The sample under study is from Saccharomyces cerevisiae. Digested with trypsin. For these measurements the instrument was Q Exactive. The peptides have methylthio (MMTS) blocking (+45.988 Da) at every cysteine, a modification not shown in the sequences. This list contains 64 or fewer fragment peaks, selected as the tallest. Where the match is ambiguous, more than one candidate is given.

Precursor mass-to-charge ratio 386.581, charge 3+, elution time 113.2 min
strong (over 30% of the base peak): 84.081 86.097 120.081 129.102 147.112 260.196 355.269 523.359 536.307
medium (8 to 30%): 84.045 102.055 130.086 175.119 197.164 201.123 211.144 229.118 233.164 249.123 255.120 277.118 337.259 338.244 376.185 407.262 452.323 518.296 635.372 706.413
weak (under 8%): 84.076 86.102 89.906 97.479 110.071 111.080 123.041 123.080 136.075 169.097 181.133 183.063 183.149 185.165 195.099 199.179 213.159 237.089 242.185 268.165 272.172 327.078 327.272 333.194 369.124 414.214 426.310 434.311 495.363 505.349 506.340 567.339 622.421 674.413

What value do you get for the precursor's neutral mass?
Computed: 1156.721 Da. Method: (m/z − 1.00728) × 3.

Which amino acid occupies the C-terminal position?
Lysine [K].

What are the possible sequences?
  KLLPAVEFIK	99%

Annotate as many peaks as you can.
84.045 -> immonium E-H2O | 84.081 -> immonium K-NH3 | 86.097 -> immonium L/I | 102.055 -> immonium E | 120.081 -> immonium F | 129.102 -> y1-H2O | 130.086 -> y1-NH3 | 147.112 -> y1 | 169.097 -> int(PA) | 183.149 -> int(LP-CO) | 201.123 -> int(VE-CO) | 211.144 -> int(LP) | 229.118 -> int(VE) | 242.185 -> b2 | 249.123 -> int(EF-CO) | 260.196 -> y2 | 268.165 -> int(PAV) | 277.118 -> int(EF) | 327.272 -> a3 | 337.259 -> b3-H2O | 338.244 -> b3-NH3 | 355.269 -> b3 | 376.185 -> int(VEF) | 407.262 -> y3 | 434.311 -> b4-H2O | 452.323 -> b4 | 495.363 -> a5 | 505.349 -> b5-H2O | 506.340 -> b5-NH3 | 518.296 -> y4-H2O | 523.359 -> b5 | 536.307 -> y4 | 622.421 -> b6 | 635.372 -> y5 | 706.413 -> y6

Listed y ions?
y1, y2, y3, y4, y5 and y6.

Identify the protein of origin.
Chromatin structure-remodeling complex subunit RSC9 (RSC9, Q03124), residues 434 to 443.

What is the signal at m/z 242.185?
The peak at m/z 242.185 is b2: the first 2 residues (KL), charge 1+.

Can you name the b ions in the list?
b2, b3, b4, b5 and b6.